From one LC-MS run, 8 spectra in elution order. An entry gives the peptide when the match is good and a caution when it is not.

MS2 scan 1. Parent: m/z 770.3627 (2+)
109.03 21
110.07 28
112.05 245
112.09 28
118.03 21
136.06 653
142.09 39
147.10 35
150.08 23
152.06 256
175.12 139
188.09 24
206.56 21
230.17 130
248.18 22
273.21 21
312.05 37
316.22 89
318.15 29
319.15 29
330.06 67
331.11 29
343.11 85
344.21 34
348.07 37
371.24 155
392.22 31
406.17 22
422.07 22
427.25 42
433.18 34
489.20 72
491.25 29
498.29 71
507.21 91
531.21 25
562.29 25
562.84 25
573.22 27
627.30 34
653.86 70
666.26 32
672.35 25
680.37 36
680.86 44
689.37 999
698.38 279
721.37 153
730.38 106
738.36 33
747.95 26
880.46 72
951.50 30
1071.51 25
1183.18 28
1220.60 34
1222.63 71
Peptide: [TMT6plex]-NM[Oxidation]APSQQS[Phospho]PVR (prob. 85%); else [TMT6plex]-NM[Oxidation]APS[Phospho]QQSPVR (prob. 15%)
Same sequence; the site is what is uncertain.
Mods: a TMT 6/10/11-plex tag on the N-terminus, oxidation on M2 and phosphorylation on S8; Mass error: -0.4 ppm; Taxon: Mus musculus
Matched peaks for the first candidate: 371.24 = y3, 721.37 = parent-H3PO4++, 175.12 = y1, 230.17 = whole tag, 316.22 = a1, 880.46 = y8-H3PO4, 498.29 = b3-CH4SO, 427.25 = b2-CH4SO, 344.21 = b1, 738.36 = parent-CH4SO++, 951.50 = y9-H3PO4, 491.25 = b2, 112.09 = Imm-R-NH3, 562.29 = b3, 1071.51 = b8-H3PO4

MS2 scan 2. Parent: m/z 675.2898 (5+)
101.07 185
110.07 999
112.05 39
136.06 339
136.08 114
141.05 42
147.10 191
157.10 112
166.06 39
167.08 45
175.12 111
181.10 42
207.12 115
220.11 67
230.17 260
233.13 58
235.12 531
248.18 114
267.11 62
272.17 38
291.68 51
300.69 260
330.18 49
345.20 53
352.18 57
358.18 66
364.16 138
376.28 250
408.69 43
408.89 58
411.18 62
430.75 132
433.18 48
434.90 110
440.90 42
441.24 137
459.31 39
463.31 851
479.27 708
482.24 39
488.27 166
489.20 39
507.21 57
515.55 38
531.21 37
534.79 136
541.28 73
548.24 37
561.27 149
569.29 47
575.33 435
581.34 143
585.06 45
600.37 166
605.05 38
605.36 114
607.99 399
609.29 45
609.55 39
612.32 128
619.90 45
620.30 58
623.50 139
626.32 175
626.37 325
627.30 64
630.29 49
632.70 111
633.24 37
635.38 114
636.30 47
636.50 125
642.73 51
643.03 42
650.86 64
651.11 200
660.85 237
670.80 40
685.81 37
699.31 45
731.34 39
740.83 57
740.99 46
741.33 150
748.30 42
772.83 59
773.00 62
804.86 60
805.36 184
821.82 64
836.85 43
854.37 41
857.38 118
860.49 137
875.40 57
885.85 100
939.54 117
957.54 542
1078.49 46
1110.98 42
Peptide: [TMT6plex]-DTDS[Phospho]TGS[Phospho]PDRDGM[Oxidation]QPSPHEPPYHSK[TMT6plex] (prob. 70%); else [TMT6plex]-DTDST[Phospho]GS[Phospho]PDRDGM[Oxidation]QPSPHEPPYHSK[TMT6plex] (prob. 20%)
Same sequence; the site is what is uncertain.
Taxon: Mus musculus
Matched peaks for the first candidate: 110.07 = Imm-H, 463.31 = y2, 479.27 = y6++, 957.54 = y6, 235.12 = internal-PH, 230.17 = whole tag, 300.69 = y3++, 376.28 = y1, 660.85 = y9++, 101.07 = Imm-Q, 600.37 = y3, 561.27 = b3, 364.16 = internal-PHE, 860.49 = y5, 534.79 = y7-H2O++, 430.75 = y5++, 612.32 = y8++, 207.12 = internal-PH-CO, 136.08 = Imm-Y, 885.85 = b14-H3PO4++, 358.18 = internal-PPY, 821.82 = b13-H3PO4++, 267.11 = internal-HE, 345.20 = b1, 291.68 = y3-H2O++, 630.29 = b4-H3PO4, 748.30 = b12-H3PO4++, 440.90 = y9+++, 731.34 = b5-H3PO4, 548.24 = internal-PSPHE

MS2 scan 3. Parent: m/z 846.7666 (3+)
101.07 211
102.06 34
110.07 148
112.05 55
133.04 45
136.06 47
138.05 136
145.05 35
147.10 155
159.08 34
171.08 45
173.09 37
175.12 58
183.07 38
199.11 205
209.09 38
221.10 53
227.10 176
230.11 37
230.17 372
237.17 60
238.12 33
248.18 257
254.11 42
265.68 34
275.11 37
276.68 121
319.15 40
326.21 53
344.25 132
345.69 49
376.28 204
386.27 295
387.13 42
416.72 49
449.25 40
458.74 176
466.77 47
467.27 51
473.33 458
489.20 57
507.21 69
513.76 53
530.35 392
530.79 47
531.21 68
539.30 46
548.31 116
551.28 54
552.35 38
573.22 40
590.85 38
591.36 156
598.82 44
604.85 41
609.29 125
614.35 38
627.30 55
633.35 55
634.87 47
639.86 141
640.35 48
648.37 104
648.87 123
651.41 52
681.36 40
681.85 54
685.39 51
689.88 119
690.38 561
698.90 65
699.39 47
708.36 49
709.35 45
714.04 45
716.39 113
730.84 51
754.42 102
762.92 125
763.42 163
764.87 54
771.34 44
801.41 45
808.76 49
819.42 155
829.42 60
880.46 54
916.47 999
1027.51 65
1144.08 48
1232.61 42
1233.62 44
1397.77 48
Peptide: [TMT6plex]-RPS[Phospho]VTQGTGLSTQPEC[Carbamidomethyl]GPK[TMT6plex] (prob. 95%)
Mods: a TMT 6/10/11-plex tag on the N-terminus, phosphorylation on S3, carbamidomethylation on C16 and a TMT 6/10/11-plex tag on K19; Mass error: +2.6 ppm; Taxon: Mus musculus
Matched peaks: 916.47 = y6, 690.38 = y4, 473.33 = y2, 530.35 = y3, 230.17 = whole tag, 386.27 = b1, 101.07 = Imm-Q, 199.11 = internal-PE-CO, 376.28 = y1, 227.10 = internal-PE, 458.74 = y6++, 763.42 = b13-H3PO4++ 13C, 819.42 = y5, 762.92 = b13-H3PO4++, 648.87 = b11-H3PO4++ 13C, 276.68 = b3-H3PO4++, 548.31 = b9-H3PO4++, 648.37 = b11-H3PO4++, 1027.51 = y7-NH3, 237.17 = y2++, 513.76 = y7-H2O++, 326.21 = b4-H3PO4++, 651.41 = b4-H3PO4, 345.69 = y4++, 416.72 = b5-H2O++, 133.04 = Imm-C(cam), 801.41 = y5-H2O, 1233.62 = y9 13C, 387.13 = internal-PEC[Carbamidomethyl], 1232.61 = y9, 604.85 = b10-H3PO4++, 552.35 = b3-H3PO4, 209.09 = internal-PE-H2O, 230.11 = internal-TQ, 102.06 = Imm-E, 159.08 = internal-GT, 265.68 = y3++

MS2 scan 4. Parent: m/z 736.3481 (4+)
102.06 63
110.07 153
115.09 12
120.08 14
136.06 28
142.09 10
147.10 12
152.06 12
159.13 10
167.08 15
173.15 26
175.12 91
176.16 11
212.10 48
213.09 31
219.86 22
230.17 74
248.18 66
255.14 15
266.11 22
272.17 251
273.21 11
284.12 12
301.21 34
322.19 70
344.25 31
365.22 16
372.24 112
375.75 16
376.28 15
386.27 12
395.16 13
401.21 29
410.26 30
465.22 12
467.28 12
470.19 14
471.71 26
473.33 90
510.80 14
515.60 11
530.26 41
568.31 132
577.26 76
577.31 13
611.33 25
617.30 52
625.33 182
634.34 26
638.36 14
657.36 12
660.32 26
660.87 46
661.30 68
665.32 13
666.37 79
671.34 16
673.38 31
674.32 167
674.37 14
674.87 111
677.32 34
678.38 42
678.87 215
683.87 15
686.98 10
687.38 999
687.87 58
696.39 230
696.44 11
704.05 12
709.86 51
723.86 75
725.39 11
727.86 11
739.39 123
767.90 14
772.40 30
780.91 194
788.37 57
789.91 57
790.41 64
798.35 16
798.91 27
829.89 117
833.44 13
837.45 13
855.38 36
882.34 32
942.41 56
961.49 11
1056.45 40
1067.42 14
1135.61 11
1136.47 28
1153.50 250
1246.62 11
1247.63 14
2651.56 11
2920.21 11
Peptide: [TMT6plex]-K[TMT6plex]YS[Phospho]NSDNVETIPNSGHMEEPR (prob. 98%)
Mods: a TMT 6/10/11-plex tag on the N-terminus, a TMT 6/10/11-plex tag on K1 and phosphorylation on S3; Mass error: -1.7 ppm; Taxon: Mus musculus
Matched peaks: 272.17 = y2, 1153.50 = y10, 625.33 = b7-H3PO4++, 674.32 = b7++, 110.07 = Imm-H, 568.31 = b6-H3PO4++, 739.39 = b9-H3PO4++, 829.89 = b10-H2O++, 674.87 = b8-H3PO4++, 175.12 = y1, 577.26 = y10++, 723.86 = b8++, 230.17 = whole tag, 661.30 = y5, 790.41 = b10-H3PO4++ 13C, 102.06 = Imm-E, 789.91 = b10-H3PO4++, 788.37 = b9++, 942.41 = y8, 617.30 = b6++, 212.10 = internal-PN, 530.26 = y4, 1056.45 = y9, 855.38 = y7, 410.26 = b3-H3PO4++, 401.21 = y3, 1136.47 = y10-NH3, 471.71 = y8++, 798.35 = y6, 375.75 = b2++, 255.14 = y2-NH3, 510.80 = b5-H3PO4++, 665.32 = b7-H2O++, 467.28 = b4-H3PO4++, 1135.61 = b6-H3PO4

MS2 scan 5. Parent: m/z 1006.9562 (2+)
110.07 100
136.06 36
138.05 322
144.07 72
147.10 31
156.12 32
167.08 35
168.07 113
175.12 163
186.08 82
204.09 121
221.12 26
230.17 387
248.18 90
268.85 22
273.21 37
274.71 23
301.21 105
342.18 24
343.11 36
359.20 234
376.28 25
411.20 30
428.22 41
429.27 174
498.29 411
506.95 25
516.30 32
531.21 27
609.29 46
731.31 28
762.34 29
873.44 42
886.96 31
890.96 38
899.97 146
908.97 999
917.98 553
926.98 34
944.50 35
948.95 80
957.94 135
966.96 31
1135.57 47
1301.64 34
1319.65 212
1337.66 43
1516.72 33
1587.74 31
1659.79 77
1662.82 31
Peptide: [TMT6plex]-AQS[Phospho]PSYVTSTGVS[Phospho]PSR (prob. 90%)
Mods: a TMT 6/10/11-plex tag on the N-terminus, phosphorylation on S3 and phosphorylation on S13; Mass error: +6.1 ppm; Taxon: Mus musculus
Matched peaks: 498.29 = b3-H3PO4, 230.17 = whole tag, 359.20 = y3, 1319.65 = y13-H3PO4, 429.27 = b2, 175.12 = y1, 957.94 = parent-H3PO4++, 301.21 = b1, 1135.57 = y11-H3PO4, 873.44 = y9-H3PO4, 428.22 = y4-H3PO4, 273.21 = a1, 944.50 = b7-H3PO4, 762.34 = b5-H2O, 342.18 = y3-NH3

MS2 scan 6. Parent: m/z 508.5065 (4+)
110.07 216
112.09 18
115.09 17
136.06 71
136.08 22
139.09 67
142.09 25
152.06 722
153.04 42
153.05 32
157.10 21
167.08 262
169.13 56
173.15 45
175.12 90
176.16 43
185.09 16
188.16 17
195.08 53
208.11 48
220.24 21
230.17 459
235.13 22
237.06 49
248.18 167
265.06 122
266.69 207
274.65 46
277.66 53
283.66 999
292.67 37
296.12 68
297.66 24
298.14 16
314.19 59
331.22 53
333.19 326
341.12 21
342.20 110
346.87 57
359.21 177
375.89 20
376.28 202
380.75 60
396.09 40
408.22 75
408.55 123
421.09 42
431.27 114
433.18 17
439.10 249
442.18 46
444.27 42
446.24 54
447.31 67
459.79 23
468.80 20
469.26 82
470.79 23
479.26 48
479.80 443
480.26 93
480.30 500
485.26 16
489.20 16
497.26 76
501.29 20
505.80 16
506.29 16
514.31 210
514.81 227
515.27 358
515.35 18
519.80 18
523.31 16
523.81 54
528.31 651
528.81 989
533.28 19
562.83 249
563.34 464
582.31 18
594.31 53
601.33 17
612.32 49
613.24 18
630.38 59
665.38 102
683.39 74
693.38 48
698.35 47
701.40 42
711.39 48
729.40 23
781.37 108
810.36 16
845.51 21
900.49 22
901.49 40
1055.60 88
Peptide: [TMT6plex]-ESS[Phospho]PVPS[Phospho]PTLDRK[TMT6plex] (prob. 98%)
Mods: a TMT 6/10/11-plex tag on the N-terminus, phosphorylation on S3, phosphorylation on S7 and a TMT 6/10/11-plex tag on K13; Mass error: +3.8 ppm; Taxon: Mus musculus
Matched peaks: 480.30 = y6++ 13C, 230.17 = whole tag, 479.80 = y6++, 515.27 = b3-H3PO4, 562.83 = y8-H3PO4++, 514.81 = y7-H3PO4++ 13C, 514.31 = y7-H3PO4++, 266.69 = y2++, 376.28 = y1, 359.21 = b1, 431.27 = y5++, 408.22 = y8+++, 380.75 = y4++, 630.38 = y3-NH3, 446.24 = b2, 331.22 = a1, 612.32 = b4-H3PO4, 711.39 = b5-H3PO4, 470.79 = y6-H2O++, 515.35 = y2-NH3, 112.09 = Imm-R-NH3, 613.24 = b3

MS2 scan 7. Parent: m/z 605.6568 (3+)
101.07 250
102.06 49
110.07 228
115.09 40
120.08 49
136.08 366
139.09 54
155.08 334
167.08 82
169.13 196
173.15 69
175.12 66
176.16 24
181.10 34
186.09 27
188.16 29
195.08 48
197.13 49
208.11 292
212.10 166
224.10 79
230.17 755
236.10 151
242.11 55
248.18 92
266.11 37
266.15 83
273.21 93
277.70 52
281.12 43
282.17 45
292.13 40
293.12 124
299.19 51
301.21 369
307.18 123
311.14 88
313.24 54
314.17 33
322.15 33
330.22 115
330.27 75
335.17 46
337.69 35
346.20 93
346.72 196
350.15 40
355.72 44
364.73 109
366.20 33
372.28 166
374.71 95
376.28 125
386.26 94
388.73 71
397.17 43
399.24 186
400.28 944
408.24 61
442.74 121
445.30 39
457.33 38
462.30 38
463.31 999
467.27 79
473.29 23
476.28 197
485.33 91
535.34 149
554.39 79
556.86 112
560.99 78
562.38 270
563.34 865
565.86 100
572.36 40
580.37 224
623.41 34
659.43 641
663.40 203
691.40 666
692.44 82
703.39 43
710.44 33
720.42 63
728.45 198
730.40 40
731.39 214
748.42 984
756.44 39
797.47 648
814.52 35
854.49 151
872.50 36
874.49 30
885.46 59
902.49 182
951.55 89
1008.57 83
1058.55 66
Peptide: [TMT6plex]-AVYQGPGSS[Phospho]PVK[TMT6plex]S (prob. 95%)
Mods: a TMT 6/10/11-plex tag on the N-terminus, phosphorylation on S9 and a TMT 6/10/11-plex tag on K12; Mass error: +5.8 ppm; Taxon: Mus musculus
Matched peaks: 463.31 = y2, 748.42 = b5, 400.28 = b2, 563.34 = b3, 230.17 = whole tag, 691.40 = b4, 659.43 = y4, 301.21 = b1, 136.08 = Imm-Y, 155.08 = internal-GP, 562.38 = y3, 101.07 = Imm-Q, 731.39 = b5-NH3, 663.40 = a4, 728.45 = y5-H3PO4, 169.13 = internal-PV-CO, 902.49 = b7, 212.10 = internal-GPG, 372.28 = a2, 535.34 = a3, 330.22 = y4++, 364.73 = y5-H3PO4++, 273.21 = a1, 224.10 = internal-PGS-H2O, 554.39 = internal-PVK[TMT6plex], 1058.55 = b9-H3PO4, 720.42 = a5, 408.24 = y6-H3PO4++, 885.46 = b7-NH3, 242.11 = internal-PGS, 197.13 = internal-PV, 292.13 = internal-YQ, 730.40 = b5-H2O, 445.30 = y2-H2O, 457.33 = internal-VK[TMT6plex], 872.50 = y7-H3PO4, 874.49 = a7, 186.09 = internal-QG

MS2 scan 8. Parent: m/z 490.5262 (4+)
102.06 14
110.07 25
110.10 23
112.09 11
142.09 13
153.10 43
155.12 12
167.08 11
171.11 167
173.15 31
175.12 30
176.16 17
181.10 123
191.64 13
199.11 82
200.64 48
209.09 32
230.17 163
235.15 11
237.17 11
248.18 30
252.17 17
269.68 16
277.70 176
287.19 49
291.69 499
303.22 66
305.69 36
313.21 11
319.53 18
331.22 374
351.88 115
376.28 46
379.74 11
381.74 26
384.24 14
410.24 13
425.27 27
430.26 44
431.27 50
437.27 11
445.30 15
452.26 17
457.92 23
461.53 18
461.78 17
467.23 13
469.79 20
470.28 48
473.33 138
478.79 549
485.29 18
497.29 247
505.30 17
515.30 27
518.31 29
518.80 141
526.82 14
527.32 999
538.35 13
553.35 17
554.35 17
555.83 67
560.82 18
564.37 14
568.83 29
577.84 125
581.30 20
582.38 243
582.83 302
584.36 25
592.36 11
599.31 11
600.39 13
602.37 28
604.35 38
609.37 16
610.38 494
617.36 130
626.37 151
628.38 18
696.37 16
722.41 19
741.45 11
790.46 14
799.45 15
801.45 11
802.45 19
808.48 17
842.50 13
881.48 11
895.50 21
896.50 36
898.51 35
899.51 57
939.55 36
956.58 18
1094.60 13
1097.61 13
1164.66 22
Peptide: [TMT6plex]-TPSLPT[Phospho]PPTREPK[TMT6plex] (prob. 55%); else [TMT6plex]-TPS[Phospho]LPTPPTREPK[TMT6plex] (prob. 45%)
Same sequence; the site is what is uncertain.
Taxon: Mus musculus
Matched peaks for the first candidate: 527.32 = y7++, 478.79 = y6++, 610.38 = b4-H2O, 331.22 = b1, 497.29 = b3-H2O, 171.11 = internal-PT-CO, 230.17 = whole tag, 518.80 = y7-NH3++, 473.33 = y2, 617.36 = y9-H3PO4++, 181.10 = internal-PT-H2O, 351.88 = y7+++, 199.11 = internal-PT, 303.22 = a1, 470.28 = y6-NH3++, 376.28 = y1, 430.26 = y5++, 939.55 = y6-NH3, 568.83 = y8-H3PO4++, 518.31 = y7-H2O++, 602.37 = y3, 515.30 = b3, 584.36 = y3-H2O, 469.79 = y6-H2O++, 581.30 = internal-PPTRE, 628.38 = b4, 319.53 = y6+++, 956.58 = y6, 808.48 = b6-H3PO4, 452.26 = internal-PPTR, 102.06 = Imm-E, 600.39 = a4, 842.50 = y5-NH3, 741.45 = y4-NH3, 112.09 = Imm-R-NH3, 237.17 = y2++, 379.74 = y4++

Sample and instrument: organism=Mus musculus. The sample: method: TMT labelled, phosphopeptide enrichment, LC-MS/MS. Protease: trypsin. Fragmentation mode: HCD.